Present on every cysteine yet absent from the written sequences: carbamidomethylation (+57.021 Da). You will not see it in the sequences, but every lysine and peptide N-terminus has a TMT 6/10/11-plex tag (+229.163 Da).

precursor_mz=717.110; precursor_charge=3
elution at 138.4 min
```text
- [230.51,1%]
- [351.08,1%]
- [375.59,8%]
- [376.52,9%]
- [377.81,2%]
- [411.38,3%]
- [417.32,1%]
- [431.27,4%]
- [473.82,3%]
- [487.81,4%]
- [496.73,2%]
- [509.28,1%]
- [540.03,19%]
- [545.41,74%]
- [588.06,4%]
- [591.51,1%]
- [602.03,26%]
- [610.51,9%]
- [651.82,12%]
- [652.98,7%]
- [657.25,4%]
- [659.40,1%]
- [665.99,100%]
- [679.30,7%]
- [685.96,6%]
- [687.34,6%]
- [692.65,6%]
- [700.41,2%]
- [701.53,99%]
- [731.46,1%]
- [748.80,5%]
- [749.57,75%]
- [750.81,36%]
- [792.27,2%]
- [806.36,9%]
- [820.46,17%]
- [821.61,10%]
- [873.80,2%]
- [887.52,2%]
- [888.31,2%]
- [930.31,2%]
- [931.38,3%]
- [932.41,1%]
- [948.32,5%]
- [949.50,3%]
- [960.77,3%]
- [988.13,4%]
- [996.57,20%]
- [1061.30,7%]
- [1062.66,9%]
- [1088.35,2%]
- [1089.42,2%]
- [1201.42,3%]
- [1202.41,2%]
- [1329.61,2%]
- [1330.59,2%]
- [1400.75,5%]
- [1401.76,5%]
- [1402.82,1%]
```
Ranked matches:
1. KICLDLQAPLYK - 0.70
2. KKQEQALMEK - 0.20
Measured neutral mass: 2148.308 Da
Assignments, assuming the first: {"y4 or b9²⁺": 749.57, "y5": 820.46, "y5 M+1": 821.61, "y1": 376.52, "b10²⁺": 806.36, "b8 M+1": 1401.76, "b8": 1400.75, "b7": 1329.61, "b2": 700.41, "b7 M+1": 1330.59, "b11²⁺": 887.52}

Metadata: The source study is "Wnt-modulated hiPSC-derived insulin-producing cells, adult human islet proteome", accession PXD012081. The biological source of the sample is Homo sapiens. Sample conditions: run type: fraction series; material: hiPSC-derived pancreatic endocrine cells and adult pancreatic islets (mixed in TMT pool); extract: basic pH reversed-phase peptide fraction. The protein sample was treated with trypsin for digestion. The peptide ions were fragmented by CID; the mass spectrometer was Orbitrap Fusion. Fragment m/z values are accurate only to about 0.5.